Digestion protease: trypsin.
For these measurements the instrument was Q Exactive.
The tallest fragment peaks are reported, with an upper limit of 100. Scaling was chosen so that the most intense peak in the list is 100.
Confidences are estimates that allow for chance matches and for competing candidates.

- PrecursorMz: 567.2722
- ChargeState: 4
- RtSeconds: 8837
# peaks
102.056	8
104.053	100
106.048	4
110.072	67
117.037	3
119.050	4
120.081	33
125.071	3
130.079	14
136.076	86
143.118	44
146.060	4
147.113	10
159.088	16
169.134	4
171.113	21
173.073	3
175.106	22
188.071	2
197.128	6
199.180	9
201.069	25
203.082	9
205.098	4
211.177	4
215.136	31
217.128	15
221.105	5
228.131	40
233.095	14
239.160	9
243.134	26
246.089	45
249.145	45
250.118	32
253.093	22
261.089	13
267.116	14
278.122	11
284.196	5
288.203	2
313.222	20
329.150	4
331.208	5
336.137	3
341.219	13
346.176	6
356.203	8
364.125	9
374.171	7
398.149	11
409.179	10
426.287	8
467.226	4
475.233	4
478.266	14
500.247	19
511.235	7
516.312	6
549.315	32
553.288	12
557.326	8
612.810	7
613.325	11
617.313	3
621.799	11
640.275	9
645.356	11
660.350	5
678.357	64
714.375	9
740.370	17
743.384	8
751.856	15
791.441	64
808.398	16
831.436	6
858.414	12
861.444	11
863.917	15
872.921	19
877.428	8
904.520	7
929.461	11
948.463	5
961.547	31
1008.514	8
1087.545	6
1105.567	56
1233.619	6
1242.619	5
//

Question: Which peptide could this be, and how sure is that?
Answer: MNYLELMEHPFFTLHDTK, secure, 99%

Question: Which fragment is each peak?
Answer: 104.053 immonium M, 136.076 immonium Y, 110.072 immonium H, 1105.567 y9, 246.089 b2, 120.081 immonium F, 500.247 y4, 872.921 y14^2+, 808.398 y13^2+, 751.856 y12^2+, 863.917 y14-H2O^2+, 553.288 y9^2+, 398.149 int MEH, 861.444 y7, 929.461 y15^2+, 613.325 y5, 147.113 y1, 714.375 y6, 1008.514 y8, 102.056 immonium E, 743.384 int PFFTLH, 612.810 y10-H2O^2+, 374.171 int ELM, 511.235 int LMEH, 1087.545 y9-H2O, 1242.619 y10, 467.226 int TLHD